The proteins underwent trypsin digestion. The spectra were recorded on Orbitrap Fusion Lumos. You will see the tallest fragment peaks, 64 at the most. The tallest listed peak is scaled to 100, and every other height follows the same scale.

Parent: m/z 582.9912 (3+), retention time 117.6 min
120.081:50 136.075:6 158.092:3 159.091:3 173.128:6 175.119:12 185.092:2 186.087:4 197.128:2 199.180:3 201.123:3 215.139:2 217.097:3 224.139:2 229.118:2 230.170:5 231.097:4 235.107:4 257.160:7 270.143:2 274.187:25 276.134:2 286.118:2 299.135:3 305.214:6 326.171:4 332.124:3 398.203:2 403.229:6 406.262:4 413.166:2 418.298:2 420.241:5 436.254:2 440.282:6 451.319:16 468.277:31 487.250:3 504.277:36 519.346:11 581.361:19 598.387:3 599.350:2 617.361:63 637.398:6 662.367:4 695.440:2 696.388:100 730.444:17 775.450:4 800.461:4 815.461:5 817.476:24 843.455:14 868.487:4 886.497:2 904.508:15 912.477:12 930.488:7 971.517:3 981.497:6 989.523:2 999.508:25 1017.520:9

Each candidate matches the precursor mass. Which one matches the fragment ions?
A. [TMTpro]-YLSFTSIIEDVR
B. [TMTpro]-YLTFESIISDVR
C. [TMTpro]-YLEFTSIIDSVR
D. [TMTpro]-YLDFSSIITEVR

[TMTpro]-YLDFSSIITEVR, listed as D.

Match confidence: 99%
Labelled peaks: [(696.39, "b3"), (617.36, "y5"), (120.08, "imm F"), (504.28, "y4"), (468.28, "b1"), (274.19, "y2"), (999.51, "b6-18"), (817.48, "y7"), (581.36, "b2"), (730.44, "y6"), (904.51, "y8"), (843.46, "b4"), (912.48, "b5-18"), (175.12, "y1"), (1017.52, "b6"), (930.49, "b5"), (257.16, "y2-17"), (305.21, "intact tag"), (403.23, "y3"), (440.28, "a1"), (136.08, "imm Y"), (173.13, "internal-SI-28"), (815.46, "a4"), (231.10, "internal-TE"), (235.11, "internal-FS"), (158.09, "y1-17"), (201.12, "internal-SI"), (217.10, "internal-FS-18"), (487.25, "y4-17"), (197.13, "internal-IT-18"), (229.12, "internal-LD"), (989.52, "a6"), (215.14, "internal-IT"), (599.35, "y5-18"), (886.50, "y8-18")]